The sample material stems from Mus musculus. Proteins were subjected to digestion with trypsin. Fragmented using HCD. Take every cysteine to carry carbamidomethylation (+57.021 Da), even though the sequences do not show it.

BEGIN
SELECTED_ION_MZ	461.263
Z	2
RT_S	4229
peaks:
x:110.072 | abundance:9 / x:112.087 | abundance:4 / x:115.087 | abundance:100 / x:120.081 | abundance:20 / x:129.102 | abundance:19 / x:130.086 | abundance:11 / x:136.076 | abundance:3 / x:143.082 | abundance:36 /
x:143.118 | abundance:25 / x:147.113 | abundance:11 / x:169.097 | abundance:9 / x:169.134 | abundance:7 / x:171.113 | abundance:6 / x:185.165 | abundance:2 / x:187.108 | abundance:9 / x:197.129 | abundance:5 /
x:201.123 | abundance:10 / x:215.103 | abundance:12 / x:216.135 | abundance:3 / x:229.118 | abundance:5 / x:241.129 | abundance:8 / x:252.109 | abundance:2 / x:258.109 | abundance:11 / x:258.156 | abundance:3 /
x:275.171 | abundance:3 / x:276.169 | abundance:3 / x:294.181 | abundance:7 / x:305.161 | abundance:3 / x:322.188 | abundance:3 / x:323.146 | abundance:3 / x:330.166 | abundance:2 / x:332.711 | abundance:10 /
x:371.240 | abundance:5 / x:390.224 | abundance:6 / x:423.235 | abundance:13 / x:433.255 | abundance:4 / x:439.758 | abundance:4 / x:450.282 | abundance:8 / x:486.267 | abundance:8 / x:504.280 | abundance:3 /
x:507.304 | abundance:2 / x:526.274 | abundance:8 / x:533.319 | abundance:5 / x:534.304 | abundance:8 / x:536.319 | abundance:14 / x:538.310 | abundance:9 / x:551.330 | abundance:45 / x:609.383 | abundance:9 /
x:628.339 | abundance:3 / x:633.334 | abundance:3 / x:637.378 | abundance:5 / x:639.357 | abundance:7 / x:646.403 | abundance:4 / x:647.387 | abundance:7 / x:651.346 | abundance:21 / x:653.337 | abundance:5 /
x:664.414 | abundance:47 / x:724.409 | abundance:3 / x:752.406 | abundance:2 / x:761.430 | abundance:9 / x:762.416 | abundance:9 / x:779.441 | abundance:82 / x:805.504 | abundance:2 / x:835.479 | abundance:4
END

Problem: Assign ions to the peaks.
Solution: {"imm. R-NH3": 112.087, "a1": 115.087, "imm. F": 120.081, "y1-H2O": 129.102, "y1-NH3": 130.086, "b1": 143.082, "y1": 147.113, "int. DL-CO": 201.123, "int. DL": 229.118, "b2": 258.109, "int. TR": 258.156, "y4++": 276.169, "y2": 294.181, "int. DLT": 330.166, "y5++": 332.711, "int. LTR": 371.240, "y6++": 390.224, "y3-NH3": 433.255, "y3": 450.282, "int. DLTR": 486.267, "y4-H2O": 533.319, "y4-NH3": 534.304, "y4": 551.330, "b5": 628.339, "y5-H2O": 646.403, "y5-NH3": 647.387, "y5": 664.414, "y6-H2O": 761.430, "y6-NH3": 762.416, "y6": 779.441}

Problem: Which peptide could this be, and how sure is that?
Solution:
1) [+43.0058]-VDLTRFK (probable)

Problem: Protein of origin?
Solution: Ketohexokinase (Khk, P97328), residues 128 to 134.